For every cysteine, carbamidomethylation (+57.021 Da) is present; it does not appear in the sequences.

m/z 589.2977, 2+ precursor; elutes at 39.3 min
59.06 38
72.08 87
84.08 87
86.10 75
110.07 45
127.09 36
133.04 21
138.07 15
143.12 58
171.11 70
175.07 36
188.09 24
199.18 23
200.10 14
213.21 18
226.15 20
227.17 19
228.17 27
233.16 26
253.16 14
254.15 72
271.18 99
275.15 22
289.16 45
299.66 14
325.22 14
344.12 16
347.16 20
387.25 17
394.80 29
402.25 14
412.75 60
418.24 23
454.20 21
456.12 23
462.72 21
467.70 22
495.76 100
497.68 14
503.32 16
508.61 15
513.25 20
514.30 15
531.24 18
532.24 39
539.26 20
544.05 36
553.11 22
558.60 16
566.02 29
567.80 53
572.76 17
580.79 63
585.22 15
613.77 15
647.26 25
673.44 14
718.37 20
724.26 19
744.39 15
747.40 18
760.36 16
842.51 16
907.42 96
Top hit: VK(carb)FLDDQNR 0.85
PTMs: carbamylation on K2; Precursor error: -6.7 ppm; Share of listed intensity explained: 30%; Bonds covered: 4 of 8
What each peak is: [(72.08, "Imm-V"), (86.10, "Imm-L/I"), (254.15, "b2-NH3"), (271.18, "b2"), (289.16, "y2"), (418.24, "b3"), (514.30, "b4-NH3"), (580.79, "precursor-NH3^2+"), (647.26, "y5"), (760.36, "y6"), (907.42, "y7")]

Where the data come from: The sample originates from Morus alba. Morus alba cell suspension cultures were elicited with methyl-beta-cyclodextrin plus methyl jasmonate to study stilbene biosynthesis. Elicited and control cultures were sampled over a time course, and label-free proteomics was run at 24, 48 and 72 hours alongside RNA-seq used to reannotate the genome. Recorded for this sample: material: suspension culture cells; extract: total protein, phenol extraction, tryptic digest. Enzymatic digestion was performed using trypsin. The instrument in this experiment was 6550 iFunnel Q-TOF LC/MS; ions were fragmented by CID.